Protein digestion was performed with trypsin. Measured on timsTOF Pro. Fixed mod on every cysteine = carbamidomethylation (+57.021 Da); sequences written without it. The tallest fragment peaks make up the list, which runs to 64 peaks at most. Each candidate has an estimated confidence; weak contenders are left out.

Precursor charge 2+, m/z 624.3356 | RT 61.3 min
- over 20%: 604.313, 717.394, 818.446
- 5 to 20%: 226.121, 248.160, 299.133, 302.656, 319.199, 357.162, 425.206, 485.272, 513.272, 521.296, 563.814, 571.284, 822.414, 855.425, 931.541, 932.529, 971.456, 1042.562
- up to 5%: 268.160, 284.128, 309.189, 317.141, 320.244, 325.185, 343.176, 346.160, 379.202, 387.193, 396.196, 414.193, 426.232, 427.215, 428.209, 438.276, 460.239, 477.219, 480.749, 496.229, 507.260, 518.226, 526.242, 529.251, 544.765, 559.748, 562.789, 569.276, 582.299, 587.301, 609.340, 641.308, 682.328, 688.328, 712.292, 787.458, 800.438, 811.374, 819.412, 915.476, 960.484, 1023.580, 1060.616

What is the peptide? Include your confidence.
STQLTLPQMTK (99%)

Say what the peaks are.
226.12 (internal-PQ) | 248.16 (y2) | 299.13 (b3-H2O) | 302.66 (y5^2+) | 317.14 (b3) | 357.16 (internal-PQM) | 379.20 (y3) | 507.26 (y4) | 513.27 (b5-H2O) | 521.30 (y9-H2O^2+) | 604.31 (y5) | 717.39 (y6) | 800.44 (y7-H2O) | 818.45 (y7) | 931.54 (y8) | 1042.56 (y9-NH3)

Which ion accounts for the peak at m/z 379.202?
The ion at m/z 379.202 is y3, corresponding to the last 3 residues (MTK), charge 1+.

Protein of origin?
Sideroflexin fsf1 (fsf1, O13793), residues 132 to 142.

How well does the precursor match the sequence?
The calculated value is m/z 624.3368, and the resulting error is -2.0 ppm.

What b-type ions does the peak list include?
b3.